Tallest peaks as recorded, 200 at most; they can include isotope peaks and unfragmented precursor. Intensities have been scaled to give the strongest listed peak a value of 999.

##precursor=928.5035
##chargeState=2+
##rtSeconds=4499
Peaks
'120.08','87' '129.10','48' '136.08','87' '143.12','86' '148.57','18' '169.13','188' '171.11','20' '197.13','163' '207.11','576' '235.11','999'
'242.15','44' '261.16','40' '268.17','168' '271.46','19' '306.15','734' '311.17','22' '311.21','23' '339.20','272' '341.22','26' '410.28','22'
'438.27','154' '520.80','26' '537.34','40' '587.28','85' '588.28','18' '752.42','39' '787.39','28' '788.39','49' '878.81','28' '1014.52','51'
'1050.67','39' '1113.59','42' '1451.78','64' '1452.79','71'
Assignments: 120.08 [F immonium] | 129.10 [y1-H2O] | 136.08 [Y immonium] | 143.12 [internal AV-CO] | 169.13 [internal VP-CO] | 171.11 [internal AV] | 197.13 [internal VP] | 207.11 [a2] | 235.11 [b2] | 242.15 [internal VAA] | 261.16 [y2] | 268.17 [internal AVP] | 306.15 [b3] | 339.20 [internal PVAA] | 341.22 [internal VAAV] | 438.27 [internal PVAAV] | 537.34 [internal PVAAVV] | 587.28 [y4] | 588.28 [y4 M+1] | 787.39 [y6] | 1014.52 [y8] | 1113.59 [y9] | 1451.78 [y13] | 1452.79 [y13 M+1]
Best candidate: SFAVPVAAVVQSIYYNK
Confidence in the match: very high
Calculated monoisotopic mass: 1854.9880 Da
Mass error: +2.4 ppm
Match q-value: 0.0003
From protein: Probable sugar-binding periplasmic protein (HMPREF9195_01802, A0AA87TFX1)

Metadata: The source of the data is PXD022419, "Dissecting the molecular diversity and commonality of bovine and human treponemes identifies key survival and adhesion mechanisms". Sample conditions: material: cell pellet. Digestion enzyme: trypsin. Mass spectrometer: Q Exactive.